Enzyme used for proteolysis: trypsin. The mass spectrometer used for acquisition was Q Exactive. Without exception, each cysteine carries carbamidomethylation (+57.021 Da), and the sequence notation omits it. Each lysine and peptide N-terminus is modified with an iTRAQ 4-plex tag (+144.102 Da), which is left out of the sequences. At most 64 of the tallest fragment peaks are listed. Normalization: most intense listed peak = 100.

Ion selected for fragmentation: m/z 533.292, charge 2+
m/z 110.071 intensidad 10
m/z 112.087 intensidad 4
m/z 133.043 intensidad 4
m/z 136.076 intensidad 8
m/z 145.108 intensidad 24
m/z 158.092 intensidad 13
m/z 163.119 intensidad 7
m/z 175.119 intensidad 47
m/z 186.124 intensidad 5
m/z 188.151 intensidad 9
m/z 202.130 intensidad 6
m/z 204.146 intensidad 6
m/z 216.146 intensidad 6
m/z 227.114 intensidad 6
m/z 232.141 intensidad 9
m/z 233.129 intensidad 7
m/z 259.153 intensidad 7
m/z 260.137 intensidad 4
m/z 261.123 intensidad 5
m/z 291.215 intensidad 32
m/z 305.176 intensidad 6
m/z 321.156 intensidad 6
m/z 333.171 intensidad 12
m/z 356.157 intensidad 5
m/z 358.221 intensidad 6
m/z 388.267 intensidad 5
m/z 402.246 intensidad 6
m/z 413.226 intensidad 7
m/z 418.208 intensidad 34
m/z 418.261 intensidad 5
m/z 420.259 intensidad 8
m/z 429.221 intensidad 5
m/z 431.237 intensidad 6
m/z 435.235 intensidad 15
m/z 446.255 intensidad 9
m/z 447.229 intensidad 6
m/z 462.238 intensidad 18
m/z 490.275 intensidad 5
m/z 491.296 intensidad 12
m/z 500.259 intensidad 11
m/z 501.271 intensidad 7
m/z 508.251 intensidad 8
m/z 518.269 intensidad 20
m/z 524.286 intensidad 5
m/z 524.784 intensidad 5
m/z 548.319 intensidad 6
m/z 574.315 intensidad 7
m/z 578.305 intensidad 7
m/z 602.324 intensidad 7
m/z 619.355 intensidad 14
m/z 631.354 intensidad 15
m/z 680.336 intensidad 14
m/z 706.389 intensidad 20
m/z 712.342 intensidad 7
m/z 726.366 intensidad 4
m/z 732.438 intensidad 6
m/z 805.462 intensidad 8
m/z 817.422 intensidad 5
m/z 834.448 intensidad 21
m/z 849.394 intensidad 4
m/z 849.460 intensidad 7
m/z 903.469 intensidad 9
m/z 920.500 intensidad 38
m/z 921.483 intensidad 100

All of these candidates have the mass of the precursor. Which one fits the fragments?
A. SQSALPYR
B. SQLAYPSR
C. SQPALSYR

Option: A; peptide: SQSALPYR.

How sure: 99%
Interpreted peaks:
ion	m/z
immonium R-NH3	112.09
immonium Y	136.08
whole tag	145.11
y1-NH3+	158.09
y1+	175.12
a1+	204.15
b1+	232.14
y2-NH3+	321.16
y3-NH3+	418.21
b3-H2O+	429.22
y3+	435.24
b3+	447.23
a4+	490.28
b4-H2O+	500.26
b4+	518.27
parent-H2O++	524.29
parent-NH3++	524.78
y4+	548.32
y5-NH3+	602.32
y5+	619.36
b5+	631.35
y6+	706.39
y7-NH3+	817.42
y7+	834.45